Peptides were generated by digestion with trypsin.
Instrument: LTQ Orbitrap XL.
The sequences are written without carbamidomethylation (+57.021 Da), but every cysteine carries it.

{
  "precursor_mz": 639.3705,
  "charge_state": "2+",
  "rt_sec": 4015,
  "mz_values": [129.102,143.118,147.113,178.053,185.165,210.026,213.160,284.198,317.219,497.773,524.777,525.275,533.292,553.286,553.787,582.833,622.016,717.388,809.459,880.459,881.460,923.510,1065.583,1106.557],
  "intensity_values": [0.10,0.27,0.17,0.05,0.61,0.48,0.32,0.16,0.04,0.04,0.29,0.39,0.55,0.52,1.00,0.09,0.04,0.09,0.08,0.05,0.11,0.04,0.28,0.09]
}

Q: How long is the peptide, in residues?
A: It has 12 residues.

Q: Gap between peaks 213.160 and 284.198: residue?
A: They sit 71.038 apart, and that matches alanine (A) (residue mass 71.037).

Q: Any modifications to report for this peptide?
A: No.

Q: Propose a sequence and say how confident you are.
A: LVAANHNQLGLK (prob. 99%)

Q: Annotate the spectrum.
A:
* 147.113 = y1
* 317.219 = y3
* 809.459 = y7
* 923.510 = y8
* 497.773 = y9^2
* 1065.583 = y10
* 533.292 = y10^2
* 582.833 = y11^2
* 213.160 = b2
* 284.198 = b3
* 129.102 = y1-18
* 524.777 = y10-17^2
* 185.165 = a2

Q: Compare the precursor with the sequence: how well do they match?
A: +1.0 ppm, based on a calculated m/z of 639.3699.

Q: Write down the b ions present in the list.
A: b2 and b3.

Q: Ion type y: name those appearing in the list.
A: y1, y3, y7, y8, y9, y10 and y11.